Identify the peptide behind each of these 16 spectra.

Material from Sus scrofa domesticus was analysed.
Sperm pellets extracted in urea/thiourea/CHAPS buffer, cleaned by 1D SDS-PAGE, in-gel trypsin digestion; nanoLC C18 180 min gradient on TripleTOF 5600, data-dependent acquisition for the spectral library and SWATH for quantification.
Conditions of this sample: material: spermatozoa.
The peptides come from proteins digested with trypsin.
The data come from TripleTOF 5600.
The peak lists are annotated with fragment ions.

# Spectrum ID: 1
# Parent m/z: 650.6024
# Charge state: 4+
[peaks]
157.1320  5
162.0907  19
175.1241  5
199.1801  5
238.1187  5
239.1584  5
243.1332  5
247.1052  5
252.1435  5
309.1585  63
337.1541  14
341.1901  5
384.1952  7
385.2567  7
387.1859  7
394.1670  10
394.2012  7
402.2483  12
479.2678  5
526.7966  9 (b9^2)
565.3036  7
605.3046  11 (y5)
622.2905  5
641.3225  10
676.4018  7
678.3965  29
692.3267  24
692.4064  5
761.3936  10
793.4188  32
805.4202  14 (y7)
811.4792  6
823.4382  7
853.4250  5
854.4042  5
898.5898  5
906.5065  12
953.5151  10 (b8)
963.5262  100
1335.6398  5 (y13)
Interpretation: QREQLLANVVLDGGSTLLSGFPER (fairly high, 90%)
Modified residues: none | Monoisotopic mass: 2598.3766 Da | Precursor error: +1.5 ppm | Stretches of unproven order: Q1-N8, V10-L11, D12-L17, L18-S19, G20-R24

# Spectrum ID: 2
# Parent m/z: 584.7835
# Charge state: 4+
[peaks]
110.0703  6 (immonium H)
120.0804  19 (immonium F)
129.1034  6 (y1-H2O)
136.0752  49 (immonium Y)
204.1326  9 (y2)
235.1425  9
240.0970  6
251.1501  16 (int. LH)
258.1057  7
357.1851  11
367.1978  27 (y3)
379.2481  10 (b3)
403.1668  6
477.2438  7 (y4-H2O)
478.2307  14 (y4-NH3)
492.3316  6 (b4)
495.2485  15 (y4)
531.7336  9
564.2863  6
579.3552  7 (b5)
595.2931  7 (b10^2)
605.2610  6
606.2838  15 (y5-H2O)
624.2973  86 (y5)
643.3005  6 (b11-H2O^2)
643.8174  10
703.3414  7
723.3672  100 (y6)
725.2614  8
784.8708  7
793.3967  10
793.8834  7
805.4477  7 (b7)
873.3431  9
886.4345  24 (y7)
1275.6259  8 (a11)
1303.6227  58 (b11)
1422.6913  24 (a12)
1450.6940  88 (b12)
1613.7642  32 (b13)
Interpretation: KLHLSPEHC[+57.0215]SNFYVEQYGK (high, 99%)
Modified residues: carbamidomethylation on C9 | Monoisotopic mass: 2335.1056 Da | Precursor error: -0.3 ppm | Stretches of unproven order: K1-H3, P6-E7, H8-S10, G18-K19

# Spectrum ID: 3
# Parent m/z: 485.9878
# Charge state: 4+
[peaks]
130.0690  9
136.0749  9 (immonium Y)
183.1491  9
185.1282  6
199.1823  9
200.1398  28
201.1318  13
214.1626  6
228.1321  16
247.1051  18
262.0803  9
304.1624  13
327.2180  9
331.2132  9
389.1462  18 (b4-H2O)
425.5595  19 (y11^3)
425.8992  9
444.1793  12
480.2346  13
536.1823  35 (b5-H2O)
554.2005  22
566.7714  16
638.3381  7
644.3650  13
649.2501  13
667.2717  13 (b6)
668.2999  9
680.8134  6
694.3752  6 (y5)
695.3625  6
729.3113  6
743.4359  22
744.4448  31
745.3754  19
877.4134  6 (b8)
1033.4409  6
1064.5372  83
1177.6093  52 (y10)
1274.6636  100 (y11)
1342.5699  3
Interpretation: EYGGM[+15.9949]IPISGPEEHRPR (fairly high, 90%)
Modified residues: oxidation on M5 | Monoisotopic mass: 1939.9210 Da | Precursor error: +0.5 ppm | Stretches of unproven order: E1-I6, S9-E12, E13-R17

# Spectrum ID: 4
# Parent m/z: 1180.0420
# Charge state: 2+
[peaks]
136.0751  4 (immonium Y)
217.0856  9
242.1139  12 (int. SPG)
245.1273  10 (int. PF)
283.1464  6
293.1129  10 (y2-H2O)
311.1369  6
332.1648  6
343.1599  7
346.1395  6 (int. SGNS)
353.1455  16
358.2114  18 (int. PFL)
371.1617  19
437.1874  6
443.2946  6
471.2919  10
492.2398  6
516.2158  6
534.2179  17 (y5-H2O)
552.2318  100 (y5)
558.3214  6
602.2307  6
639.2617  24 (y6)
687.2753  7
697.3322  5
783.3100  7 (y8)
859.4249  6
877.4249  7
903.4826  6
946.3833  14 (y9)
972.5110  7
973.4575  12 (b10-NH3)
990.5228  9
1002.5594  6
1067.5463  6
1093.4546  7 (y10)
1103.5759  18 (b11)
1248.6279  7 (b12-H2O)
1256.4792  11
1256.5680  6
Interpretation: ISGNSSSPFLIYFYGSSPGSEY (fairly high, 90%)
Modified residues: none | Monoisotopic mass: 2358.0692 Da | Precursor error: +0.1 ppm | Stretches of unproven order: I1-I11, G15-S16, P18-Y22

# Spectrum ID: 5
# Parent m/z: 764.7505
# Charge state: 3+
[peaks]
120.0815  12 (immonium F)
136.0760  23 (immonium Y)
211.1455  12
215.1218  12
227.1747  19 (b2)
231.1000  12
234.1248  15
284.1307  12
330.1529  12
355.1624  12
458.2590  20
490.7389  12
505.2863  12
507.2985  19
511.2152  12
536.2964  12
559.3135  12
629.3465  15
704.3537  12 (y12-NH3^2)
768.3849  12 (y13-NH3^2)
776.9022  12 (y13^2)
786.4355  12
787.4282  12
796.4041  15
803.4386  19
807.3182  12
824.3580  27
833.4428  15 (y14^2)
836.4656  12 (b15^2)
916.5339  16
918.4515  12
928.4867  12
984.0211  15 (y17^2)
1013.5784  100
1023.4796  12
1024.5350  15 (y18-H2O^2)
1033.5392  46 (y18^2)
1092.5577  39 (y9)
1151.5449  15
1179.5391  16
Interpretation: LLVDSVLQGFKPQVFPDAYR (fairly high, 90%)
Modified residues: none | Monoisotopic mass: 2291.2314 Da | Precursor error: -0.8 ppm | Stretches of unproven order: D4-V6, Q8-K11, P12-F15, P16-R20

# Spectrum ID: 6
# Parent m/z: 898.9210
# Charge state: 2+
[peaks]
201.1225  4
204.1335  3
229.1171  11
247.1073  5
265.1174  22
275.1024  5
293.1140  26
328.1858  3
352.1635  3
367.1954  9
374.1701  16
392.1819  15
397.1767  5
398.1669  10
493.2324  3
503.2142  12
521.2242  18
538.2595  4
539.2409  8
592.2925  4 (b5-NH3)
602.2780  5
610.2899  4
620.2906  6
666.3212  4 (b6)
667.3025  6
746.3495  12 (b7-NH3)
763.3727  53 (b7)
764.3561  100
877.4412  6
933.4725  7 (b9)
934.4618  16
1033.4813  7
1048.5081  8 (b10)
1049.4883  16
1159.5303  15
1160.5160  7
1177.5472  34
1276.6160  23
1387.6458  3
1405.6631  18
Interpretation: QKSQHGPLGDNEEMAR (fairly high, 90%)
Modified residues: none | Monoisotopic mass: 1795.8271 Da | Precursor error: +0.2 ppm | Stretches of unproven order: Q1-G6, L8-G9, N11-R16

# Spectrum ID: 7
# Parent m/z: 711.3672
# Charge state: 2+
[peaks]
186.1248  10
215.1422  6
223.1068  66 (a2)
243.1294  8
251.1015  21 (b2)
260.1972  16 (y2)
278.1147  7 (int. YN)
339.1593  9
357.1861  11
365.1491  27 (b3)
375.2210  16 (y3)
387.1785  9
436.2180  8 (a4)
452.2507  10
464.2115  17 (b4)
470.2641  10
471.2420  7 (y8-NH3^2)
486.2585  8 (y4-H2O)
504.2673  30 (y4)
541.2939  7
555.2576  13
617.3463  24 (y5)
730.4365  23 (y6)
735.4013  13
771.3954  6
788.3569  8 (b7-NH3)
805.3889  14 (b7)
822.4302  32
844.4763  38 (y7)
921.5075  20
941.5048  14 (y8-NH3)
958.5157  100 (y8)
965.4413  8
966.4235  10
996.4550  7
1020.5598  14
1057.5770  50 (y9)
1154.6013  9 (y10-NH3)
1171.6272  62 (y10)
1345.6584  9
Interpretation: SYNVNNLIEDLK (high, 99%)
Modified residues: none | Monoisotopic mass: 1420.7198 Da | Precursor error: +0.0 ppm | Stretches of unproven order: S1-Y2, L11-K12

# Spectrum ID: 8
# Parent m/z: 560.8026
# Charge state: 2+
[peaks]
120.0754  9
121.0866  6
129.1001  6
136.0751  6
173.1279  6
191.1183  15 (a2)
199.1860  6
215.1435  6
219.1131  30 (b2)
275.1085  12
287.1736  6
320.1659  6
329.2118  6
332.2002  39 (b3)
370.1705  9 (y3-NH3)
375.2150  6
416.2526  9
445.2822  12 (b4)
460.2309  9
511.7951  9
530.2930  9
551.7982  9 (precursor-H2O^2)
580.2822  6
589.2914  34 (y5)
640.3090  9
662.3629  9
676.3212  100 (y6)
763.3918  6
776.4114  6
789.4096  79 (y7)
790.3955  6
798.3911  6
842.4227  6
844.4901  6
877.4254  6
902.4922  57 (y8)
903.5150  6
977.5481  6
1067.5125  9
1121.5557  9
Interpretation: AFLLSTTPDR (fairly high, 90%)
Modified residues: none | Monoisotopic mass: 1119.5924 Da | Precursor error: -1.6 ppm | Stretches of unproven order: A1-F2, T6-R10

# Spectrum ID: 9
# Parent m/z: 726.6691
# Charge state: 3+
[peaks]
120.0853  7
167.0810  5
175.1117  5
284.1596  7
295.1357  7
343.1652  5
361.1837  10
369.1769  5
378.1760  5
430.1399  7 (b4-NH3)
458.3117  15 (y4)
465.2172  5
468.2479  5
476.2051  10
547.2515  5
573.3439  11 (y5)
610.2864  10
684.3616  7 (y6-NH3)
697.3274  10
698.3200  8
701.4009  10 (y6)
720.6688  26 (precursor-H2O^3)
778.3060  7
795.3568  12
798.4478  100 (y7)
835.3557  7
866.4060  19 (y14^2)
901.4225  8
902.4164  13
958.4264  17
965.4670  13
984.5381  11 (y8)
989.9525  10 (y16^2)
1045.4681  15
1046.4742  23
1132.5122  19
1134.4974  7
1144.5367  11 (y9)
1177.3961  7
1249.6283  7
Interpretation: QASC[+57.0215]KPSQM[+15.9949]C[+57.0215]WPQDGLIR (fairly high, 90%)
Modified residues: carbamidomethylation on C4, oxidation on M9 and carbamidomethylation on C10 | Monoisotopic mass: 2176.9816 Da | Precursor error: +1.8 ppm | Stretches of unproven order: Q1-A2, S3-C4, K5-M9, G15-R18

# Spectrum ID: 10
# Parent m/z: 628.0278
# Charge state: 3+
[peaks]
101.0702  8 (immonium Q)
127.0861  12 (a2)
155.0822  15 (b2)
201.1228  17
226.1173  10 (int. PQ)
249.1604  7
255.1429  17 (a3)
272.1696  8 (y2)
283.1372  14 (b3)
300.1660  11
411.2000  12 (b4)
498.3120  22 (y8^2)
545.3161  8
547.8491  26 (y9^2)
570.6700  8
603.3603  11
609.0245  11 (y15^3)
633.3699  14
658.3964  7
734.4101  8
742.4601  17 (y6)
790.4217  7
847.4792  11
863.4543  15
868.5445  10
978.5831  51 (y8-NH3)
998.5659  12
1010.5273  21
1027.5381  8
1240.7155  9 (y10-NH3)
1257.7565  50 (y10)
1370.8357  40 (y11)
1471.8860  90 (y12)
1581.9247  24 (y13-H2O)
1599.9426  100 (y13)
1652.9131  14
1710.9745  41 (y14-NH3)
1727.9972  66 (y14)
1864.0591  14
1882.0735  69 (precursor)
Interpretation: GPQQTLYVPRPLLFPR (high, 99%)
Modified residues: none | Monoisotopic mass: 1881.0625 Da | Precursor error: -0.5 ppm | Stretches of unproven order: P9-R10, P11-F14, P15-R16

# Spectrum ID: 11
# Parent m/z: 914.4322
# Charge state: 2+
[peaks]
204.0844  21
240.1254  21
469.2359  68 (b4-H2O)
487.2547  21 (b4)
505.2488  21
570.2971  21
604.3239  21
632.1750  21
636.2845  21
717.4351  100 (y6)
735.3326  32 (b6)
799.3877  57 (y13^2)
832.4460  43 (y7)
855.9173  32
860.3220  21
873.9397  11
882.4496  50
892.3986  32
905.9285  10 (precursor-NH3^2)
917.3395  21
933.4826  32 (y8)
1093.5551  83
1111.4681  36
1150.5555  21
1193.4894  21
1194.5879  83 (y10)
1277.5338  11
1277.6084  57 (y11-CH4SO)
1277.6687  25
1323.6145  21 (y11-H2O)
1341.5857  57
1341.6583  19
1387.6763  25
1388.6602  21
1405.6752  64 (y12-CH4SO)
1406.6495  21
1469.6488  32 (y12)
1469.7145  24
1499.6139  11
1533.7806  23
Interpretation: TEKQM[+15.9949]TC[+57.0215]TDINTLTR (high, 99%)
Modified residues: oxidation on M5 and carbamidomethylation on C7 | Monoisotopic mass: 1826.8502 Da | Precursor error: -0.2 ppm | Stretches of unproven order: T1-E2, I10-R15

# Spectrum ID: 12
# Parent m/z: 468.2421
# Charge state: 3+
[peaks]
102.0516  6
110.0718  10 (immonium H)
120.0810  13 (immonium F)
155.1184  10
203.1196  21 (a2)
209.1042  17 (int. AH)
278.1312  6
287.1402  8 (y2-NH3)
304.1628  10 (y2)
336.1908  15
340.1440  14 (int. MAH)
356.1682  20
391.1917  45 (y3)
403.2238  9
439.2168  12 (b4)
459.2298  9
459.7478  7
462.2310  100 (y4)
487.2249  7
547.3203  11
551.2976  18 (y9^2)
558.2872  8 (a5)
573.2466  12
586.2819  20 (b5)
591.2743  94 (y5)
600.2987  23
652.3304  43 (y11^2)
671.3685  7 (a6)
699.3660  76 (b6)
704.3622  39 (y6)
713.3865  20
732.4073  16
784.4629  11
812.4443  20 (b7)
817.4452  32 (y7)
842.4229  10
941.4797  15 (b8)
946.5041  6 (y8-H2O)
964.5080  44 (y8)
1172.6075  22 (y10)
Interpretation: VMAHFLLEASER (high, 99%)
Modified residues: none | Monoisotopic mass: 1401.7075 Da | Precursor error: -2.1 ppm | Stretches of unproven order: E11-R12

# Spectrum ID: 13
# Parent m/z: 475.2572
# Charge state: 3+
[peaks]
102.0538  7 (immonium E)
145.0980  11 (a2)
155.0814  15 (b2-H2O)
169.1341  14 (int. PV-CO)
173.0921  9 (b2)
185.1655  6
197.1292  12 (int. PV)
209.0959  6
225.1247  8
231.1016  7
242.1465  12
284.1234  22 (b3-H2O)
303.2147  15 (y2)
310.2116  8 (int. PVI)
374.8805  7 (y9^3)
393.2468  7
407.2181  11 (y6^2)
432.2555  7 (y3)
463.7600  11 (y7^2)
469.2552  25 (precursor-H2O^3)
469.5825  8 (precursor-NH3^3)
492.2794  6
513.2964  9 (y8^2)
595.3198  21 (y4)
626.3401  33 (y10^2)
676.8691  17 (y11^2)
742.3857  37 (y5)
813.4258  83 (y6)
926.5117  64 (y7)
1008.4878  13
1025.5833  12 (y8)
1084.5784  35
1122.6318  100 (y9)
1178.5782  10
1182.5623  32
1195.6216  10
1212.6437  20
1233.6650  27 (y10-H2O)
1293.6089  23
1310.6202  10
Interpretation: ATEPVIAFYEKR (high, 99%)
Modified residues: none | Monoisotopic mass: 1422.7507 Da | Precursor error: -0.7 ppm | Stretches of unproven order: K11-R12

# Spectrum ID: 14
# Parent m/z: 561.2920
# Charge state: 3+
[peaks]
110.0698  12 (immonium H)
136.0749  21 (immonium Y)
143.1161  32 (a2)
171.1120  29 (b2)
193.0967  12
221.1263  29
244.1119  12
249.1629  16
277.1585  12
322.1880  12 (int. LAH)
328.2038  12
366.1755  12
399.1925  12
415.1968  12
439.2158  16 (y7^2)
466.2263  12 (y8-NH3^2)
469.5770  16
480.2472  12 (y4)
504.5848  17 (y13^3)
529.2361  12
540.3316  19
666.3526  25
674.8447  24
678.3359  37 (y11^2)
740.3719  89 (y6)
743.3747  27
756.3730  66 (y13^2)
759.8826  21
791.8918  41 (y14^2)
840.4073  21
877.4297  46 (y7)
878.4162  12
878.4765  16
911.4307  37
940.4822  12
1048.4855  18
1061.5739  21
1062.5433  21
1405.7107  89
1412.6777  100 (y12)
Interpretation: VAVGFM[+15.9949]LAHPYGFTR (fairly high, 90%)
Modified residues: oxidation on M6 | Monoisotopic mass: 1680.8446 Da | Precursor error: +5.7 ppm | Stretches of unproven order: F5-A8, P10-Y11, G12-R15

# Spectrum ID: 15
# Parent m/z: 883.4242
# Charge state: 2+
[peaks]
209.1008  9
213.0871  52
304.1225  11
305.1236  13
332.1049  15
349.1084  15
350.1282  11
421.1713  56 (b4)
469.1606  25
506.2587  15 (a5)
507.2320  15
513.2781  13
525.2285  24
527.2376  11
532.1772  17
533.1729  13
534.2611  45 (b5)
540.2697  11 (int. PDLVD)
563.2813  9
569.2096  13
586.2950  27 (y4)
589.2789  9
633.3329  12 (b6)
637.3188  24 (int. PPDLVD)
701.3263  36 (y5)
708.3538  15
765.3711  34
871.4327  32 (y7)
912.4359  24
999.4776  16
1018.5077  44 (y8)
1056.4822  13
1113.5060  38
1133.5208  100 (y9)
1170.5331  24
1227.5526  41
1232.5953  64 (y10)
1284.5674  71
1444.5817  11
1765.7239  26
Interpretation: [-17.0265]-QPPDLVDFAVDYFTR (high, 99%)
Modified residues: cyclisation to pyroglutamate on the N-terminus | Monoisotopic mass: 1764.8359 Da | Precursor error: -1.2 ppm | Stretches of unproven order: Q1-D4, A9-V10, Y12-R15

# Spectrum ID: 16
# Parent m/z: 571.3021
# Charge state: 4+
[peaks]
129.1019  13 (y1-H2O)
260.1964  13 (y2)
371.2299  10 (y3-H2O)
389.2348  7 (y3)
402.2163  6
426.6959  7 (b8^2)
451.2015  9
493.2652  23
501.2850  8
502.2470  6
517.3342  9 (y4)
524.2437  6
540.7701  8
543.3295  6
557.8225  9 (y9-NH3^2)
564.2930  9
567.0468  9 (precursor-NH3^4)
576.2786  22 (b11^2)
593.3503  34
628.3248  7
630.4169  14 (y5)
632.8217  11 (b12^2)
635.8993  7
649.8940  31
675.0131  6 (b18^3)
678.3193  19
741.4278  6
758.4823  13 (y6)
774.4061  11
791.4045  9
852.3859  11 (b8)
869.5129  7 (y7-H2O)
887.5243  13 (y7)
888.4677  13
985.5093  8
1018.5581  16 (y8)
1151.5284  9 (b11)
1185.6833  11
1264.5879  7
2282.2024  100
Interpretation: SGNQHKAEVEAIMEQLKELK (fairly high, 90%)
Modified residues: none | Monoisotopic mass: 2281.1736 Da | Precursor error: +2.5 ppm | Stretches of unproven order: S1-E8, V9-A11, L19-K20